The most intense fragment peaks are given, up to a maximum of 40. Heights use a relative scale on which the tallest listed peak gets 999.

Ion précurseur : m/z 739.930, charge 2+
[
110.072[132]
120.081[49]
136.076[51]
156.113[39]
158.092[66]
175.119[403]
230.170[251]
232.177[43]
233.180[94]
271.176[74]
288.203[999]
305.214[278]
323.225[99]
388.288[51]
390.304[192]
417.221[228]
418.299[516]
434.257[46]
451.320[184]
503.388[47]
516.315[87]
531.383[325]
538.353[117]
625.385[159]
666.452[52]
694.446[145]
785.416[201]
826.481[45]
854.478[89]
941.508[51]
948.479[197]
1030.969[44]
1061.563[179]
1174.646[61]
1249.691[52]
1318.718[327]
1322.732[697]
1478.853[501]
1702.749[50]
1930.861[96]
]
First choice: [TMTpro]-LLYC[Carbamidomethyl]SSK[TMTpro]
Estimated confidence: 99%
Mods: a TMTpro tag on the N-terminus, carbamidomethylation on C4 and a TMTpro tag on K7
Formula: C54[13C]14H113N11[15N]4O18S
Calculated mass: 1477.8460 Da
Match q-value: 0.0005
Protein match: Calpain-5-like (LOC103051404, A0A9F2NHM3)
Location: 148-154
Observed mass: 1477.845 Da
Order not shown by the fragments: none
Fragment assignments: 136.076 Y immonium, 305.214 whole tag, 390.304 a1, 418.299 b1, 451.320 y1, 503.388 a2, 531.383 b2, 538.353 y2, 625.385 y3, 666.452 a3, 694.446 b3, 785.416 y4, 826.481 a4, 854.478 b4, 941.508 b5, 948.479 y5, 1061.563 y6, 1478.853 parent

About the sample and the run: In terms of species, the sample is from Python bivittatus. Recorded for this sample: material: heart ventricle tissue; mixed: pooled feeding timepoints (TMT multiplex). Digestion protease: trypsin. Acquisition was done on Q Exactive HF-X. Fragment peaks have been charge-reduced to 1+ wherever their charge could be determined.